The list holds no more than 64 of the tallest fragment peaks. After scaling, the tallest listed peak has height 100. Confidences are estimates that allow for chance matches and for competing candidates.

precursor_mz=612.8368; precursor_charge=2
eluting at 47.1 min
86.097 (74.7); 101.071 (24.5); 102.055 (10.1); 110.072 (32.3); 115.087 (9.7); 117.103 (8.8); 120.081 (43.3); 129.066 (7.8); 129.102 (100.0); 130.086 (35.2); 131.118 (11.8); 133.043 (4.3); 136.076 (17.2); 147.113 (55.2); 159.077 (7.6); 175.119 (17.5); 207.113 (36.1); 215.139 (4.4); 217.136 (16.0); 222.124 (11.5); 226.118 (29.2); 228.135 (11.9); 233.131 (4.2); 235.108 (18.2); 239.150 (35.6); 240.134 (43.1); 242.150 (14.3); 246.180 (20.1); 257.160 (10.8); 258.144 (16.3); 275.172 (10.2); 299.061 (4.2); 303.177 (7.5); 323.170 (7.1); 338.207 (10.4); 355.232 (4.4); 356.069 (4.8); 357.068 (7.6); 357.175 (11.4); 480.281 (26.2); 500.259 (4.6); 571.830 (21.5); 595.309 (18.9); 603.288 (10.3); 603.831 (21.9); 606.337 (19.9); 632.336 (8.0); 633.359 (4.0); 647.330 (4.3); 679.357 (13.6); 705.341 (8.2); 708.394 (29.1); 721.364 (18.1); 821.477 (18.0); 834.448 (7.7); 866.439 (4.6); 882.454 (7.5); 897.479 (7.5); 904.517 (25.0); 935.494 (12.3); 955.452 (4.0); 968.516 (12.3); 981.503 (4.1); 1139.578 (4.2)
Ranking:
1. QKM(+15.99)ILDSFVK	confident
Calculated monoisotopic mass: 1223.6584 Da
Explained intensity: 59%
Bond coverage: 7 of 9
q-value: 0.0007
Source protein: Alpha-2-macroglobulin (DPMN_107739, A0A9D4K7I7)
Protein's organism: Dreissena polymorpha
Precursor neutral mass: 1223.659 Da
Order not fixed by the main ion series: Q1-K2, S7-F8
Fragment assignments: {"86.097": "immonium L/I", "101.071": "a1", "120.081": "immonium F", "129.102": "y1-H2O", "130.086": "y1-NH3", "147.113": "y1", "207.113": "internal SF-CO", "235.108": "internal SF", "239.150": "b2-H2O", "240.134": "b2-NH3", "246.180": "y2", "257.160": "b2", "480.281": "y4", "500.259": "b4-NH3", "595.309": "y5", "603.831": "prec-H2O++", "708.394": "y6", "821.477": "y7", "904.517": "y8-CH4SO", "968.516": "y8"}
Further peaks fit a co-eluting peptide: QC(+57.02)TIDGQVFR, 2+, precursor 612.30. Ions: y1 175.119, y5 606.337, y6 721.364, y7 834.448, y8 935.494

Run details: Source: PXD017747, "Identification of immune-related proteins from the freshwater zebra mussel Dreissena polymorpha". The sample under study is from Dreissena polymorpha. Proteolysis was carried out with trypsin. What were the spectra measured on? Q Exactive HF.